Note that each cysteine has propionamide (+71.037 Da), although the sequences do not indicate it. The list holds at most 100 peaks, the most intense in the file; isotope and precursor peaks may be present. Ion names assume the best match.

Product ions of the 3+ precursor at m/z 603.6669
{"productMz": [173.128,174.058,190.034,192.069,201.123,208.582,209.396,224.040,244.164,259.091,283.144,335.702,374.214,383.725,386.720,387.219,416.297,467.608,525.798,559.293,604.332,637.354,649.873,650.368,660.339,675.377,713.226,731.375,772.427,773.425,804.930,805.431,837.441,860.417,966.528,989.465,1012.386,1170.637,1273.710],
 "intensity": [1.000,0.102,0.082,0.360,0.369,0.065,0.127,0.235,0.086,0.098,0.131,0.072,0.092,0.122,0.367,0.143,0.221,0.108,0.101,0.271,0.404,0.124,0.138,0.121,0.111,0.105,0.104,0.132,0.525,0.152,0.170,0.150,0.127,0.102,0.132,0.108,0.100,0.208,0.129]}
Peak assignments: y3 416.30, y6 675.38, y7 772.43, y7^2 386.72, y11 1170.64, y12^2 649.87, y14^2 804.93, b2 201.12, b10-17^2 559.29, a2 173.13, y7^2+i 387.22, y7+i 773.43, y14^2+i 805.43
Rank 1: TVYFKPSLTPSGDLRK [probable, 90%]
Modifications: none; Formula: C83H133N21O24; Error: -2.4 ppm; Intensity explained: 52%; Bonds covered: 6 of 15; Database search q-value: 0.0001; Stretches of unproven order: T1-V2, Y3-F4, P6-T9, S11-D13, L14-K16

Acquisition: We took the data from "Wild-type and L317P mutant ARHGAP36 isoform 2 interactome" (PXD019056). organism=Mus musculus. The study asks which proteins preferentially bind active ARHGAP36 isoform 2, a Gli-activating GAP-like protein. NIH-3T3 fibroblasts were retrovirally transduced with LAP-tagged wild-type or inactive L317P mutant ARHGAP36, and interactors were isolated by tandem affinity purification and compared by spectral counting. The sample: strain: NIH-3T3; material: fibroblast cells; treatment: retroviral transduction of ARHGAP36-LAP; time: 24 hours after transduction; medium: DMEM with 10% calf serum; extract: LAP tandem affinity purification (anti-GFP and S-protein beads), on-bead digest. Digest: trypsin.